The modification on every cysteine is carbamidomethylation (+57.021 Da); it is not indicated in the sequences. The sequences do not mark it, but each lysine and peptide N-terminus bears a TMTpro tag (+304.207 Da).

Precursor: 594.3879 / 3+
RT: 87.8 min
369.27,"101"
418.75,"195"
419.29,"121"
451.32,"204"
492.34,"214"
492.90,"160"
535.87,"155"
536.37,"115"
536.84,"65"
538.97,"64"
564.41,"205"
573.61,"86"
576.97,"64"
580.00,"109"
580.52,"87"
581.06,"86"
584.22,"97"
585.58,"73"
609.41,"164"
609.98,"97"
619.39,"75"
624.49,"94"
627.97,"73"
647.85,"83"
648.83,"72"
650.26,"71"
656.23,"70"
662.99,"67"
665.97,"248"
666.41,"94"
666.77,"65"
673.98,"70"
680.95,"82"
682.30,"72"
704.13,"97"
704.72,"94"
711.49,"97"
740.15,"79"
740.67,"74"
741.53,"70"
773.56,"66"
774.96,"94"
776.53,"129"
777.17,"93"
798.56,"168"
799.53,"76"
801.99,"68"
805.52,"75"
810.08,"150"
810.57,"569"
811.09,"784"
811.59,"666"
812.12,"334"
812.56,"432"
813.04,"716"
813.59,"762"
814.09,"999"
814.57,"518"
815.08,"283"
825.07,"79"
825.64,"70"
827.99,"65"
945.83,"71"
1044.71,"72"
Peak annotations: 369.27 b1++ | 418.75 b2++ | 451.32 y1 | 492.34 b3++ | 535.87 b4++ | 564.41 y2 | 609.41 b5++ | 665.97 b6++ | 711.49 y3 | 798.56 y4 | 799.53 y4 13C | 1044.71 y6
Possible identities:
* KVFSFLK (prob. 90%)
Modified residues: only the fixed ones | Elemental formula: C68[13C]21H144N12[15N]6O18 | Theoretical neutral mass: 1780.1433 Da | Precursor mass error: -0.8 ppm | Explained intensity: 16% | Bond coverage: 6 of 6 | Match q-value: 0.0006 | Cleavage: one end was not made by the enzyme

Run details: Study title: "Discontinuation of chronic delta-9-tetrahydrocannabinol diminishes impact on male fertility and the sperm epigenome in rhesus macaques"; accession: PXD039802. Sample: Macaca mulatta. Sample conditions: run type: fraction series; material: seminal fluid; mixed conditions: pre-THC, moderate THC, heavy THC and post-discontinuation samples plus pooled reference. The sample was digested using trypsin. The instrument used was Orbitrap Fusion. Fragment tolerance: 0.5 m/z.